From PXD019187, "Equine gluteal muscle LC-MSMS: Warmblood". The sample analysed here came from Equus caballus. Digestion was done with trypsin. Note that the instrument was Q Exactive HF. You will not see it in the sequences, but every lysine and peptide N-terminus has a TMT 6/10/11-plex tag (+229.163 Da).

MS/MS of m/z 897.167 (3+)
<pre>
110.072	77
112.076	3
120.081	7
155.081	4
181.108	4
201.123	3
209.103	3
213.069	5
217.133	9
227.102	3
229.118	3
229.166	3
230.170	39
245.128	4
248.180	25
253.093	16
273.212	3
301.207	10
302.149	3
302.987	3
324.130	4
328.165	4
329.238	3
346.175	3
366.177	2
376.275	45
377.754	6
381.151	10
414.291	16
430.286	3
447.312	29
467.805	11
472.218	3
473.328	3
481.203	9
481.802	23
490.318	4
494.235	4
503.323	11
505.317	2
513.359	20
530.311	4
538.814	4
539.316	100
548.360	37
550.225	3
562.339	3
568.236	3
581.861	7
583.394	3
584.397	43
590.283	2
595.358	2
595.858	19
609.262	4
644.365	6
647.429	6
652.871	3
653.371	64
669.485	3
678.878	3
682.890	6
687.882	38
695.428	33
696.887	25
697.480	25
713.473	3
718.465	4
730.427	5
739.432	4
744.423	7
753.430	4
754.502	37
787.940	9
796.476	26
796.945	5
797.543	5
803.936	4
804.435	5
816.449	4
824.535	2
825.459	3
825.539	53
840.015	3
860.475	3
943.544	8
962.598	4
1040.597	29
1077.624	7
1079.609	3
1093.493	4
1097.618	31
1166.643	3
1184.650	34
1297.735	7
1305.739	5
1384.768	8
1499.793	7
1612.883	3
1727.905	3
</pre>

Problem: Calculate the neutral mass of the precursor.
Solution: A neutral mass of 2688.479 Da follows from (m/z − 1.00728) × 3.

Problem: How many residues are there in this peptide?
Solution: Peptide length = 22 residues.

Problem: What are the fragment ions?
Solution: y1 +K = 376.275, y2 +A = 447.312, y3 +T = 548.360, y4 +F = 695.428, y5 +T = 796.476, y6 +F = 943.544, y7 +P = 1040.597, y8 +G = 1097.618, y9 +S = 1184.650, y10 +L = 1297.735, y11 +S = 1384.768, y12 +D = 1499.793, y13 +L = 1612.883, y14 +D = 1727.905, b1 +A = 301.207, b2 +L = 414.291, b3 +V = 513.359, b4 +A = 584.397, b5 +I = 697.480, b6 +G = 754.502, b7 +A = 825.539, b8 +H = 962.598, b8++ = 481.802, b9 +D = 1077.624, b9++ = 539.316, b10++ +L = 595.858, b11 +D = 1305.739, b11++ = 653.371, b12++ +S = 696.887, b13++ +L = 753.430, b14++ +S = 796.945, b15++ +G = 825.459, y2-NH3 = 430.286, y8-H2O = 1079.609, y9-H2O = 1166.643, b9-H2O++ = 530.311, b11-H2O++ = 644.365, b12-H2O++ = 687.882, b13-H2O++ = 744.423, b14-H2O++ = 787.940, b15-H2O++ = 816.449, a1 = 273.212, a5 = 669.485, a7 = 797.543, internal GP = 155.081, internal AH-CO = 181.108, internal SL = 201.123, internal AH = 209.103, internal PF-CO = 217.133, internal DL = 229.118, internal PF = 245.128, internal HD = 253.093, internal GPF = 302.149, internal AHD = 324.130, internal PFT-H2O = 328.165, internal PFT = 346.175, internal HDL = 366.177, internal GAHD = 381.151, internal HDLD = 481.203, imm H = 110.072, imm F = 120.081, tag ion = 230.170

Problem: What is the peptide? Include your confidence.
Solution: ALVAIGAHDLDSLSGPFTFTAK
Confidence: 99%

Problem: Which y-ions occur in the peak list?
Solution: y1, y2, y3, y4, y5, y6, y7, y8, y9, y10, y11, y12, y13 and y14.

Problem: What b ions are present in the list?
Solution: b1, b2, b3, b4, b5, b6, b7, b8, b9, b10, b11, b12, b13, b14 and b15.

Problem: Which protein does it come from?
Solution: Phenylalanine--tRNA ligase beta subunit (FARSB, F6URU4), residues 176 to 197; number of other genes with the same peptide: 1.

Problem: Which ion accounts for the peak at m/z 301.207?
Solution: m/z 301.207, ion b1, the first residue (A), charge 1+.